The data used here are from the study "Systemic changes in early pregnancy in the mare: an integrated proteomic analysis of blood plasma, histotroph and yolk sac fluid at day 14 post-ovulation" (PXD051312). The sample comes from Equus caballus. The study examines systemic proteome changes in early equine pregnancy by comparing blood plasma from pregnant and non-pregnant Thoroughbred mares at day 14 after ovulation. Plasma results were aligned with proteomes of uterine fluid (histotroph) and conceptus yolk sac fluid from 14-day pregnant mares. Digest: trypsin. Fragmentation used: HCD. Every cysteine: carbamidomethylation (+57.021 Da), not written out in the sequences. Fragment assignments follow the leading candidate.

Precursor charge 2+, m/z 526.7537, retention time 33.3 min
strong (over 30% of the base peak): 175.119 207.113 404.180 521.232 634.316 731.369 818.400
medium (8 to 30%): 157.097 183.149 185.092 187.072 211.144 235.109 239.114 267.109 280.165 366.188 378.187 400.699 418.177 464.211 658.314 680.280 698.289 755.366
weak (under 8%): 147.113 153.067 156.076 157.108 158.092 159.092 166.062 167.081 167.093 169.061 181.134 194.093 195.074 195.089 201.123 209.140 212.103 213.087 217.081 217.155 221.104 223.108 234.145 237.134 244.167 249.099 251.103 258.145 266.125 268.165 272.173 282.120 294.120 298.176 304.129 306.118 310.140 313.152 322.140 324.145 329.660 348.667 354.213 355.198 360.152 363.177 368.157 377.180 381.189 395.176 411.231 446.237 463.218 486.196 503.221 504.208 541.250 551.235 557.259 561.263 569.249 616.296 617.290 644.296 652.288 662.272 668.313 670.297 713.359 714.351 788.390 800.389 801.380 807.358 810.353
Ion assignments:
175.119 → y1 +R
377.180 → y3 +SD
464.211 → y4 +S
521.232 → y5 +G
634.316 → y6 +L
731.369 → y7 +P
366.188 → y7^2
818.400 → y8 +S
235.109 → b2 +AY
322.140 → b3 +S
157.108 → y1-H2O
158.092 → y1-NH3
360.152 → y3-NH3
503.221 → y5-H2O
504.208 → y5-NH3
617.290 → y6-NH3
713.359 → y7-H2O
800.389 → y8-H2O
801.380 → y8-NH3
400.699 → y8-H2O^2
304.129 → b3-H2O
658.314 → b7-H2O
207.113 → a2
157.097 → int. SP-CO
167.081 → int. SP-H2O
183.149 → int. PL-CO
185.092 → int. SP
211.144 → int. PL
223.108 → int. YS-CO
251.103 → int. YS
258.145 → int. LGS
268.165 → int. PLG
280.165 → int. SPL-H2O
298.176 → int. SPL
355.198 → int. SPLG
557.259 → int. PLGSSD
Candidate sequences:
* AYSPLGSSDR | near certain, 99%
Modifications: none
Molecular formula: C44H69N13O17
Monoisotopic mass: 1051.4934 Da
Precursor error: -0.6 ppm
Matched intensity: 67%
Measured neutral mass: 1051.493 Da
Order taken from the database: A1-Y2, S8-D9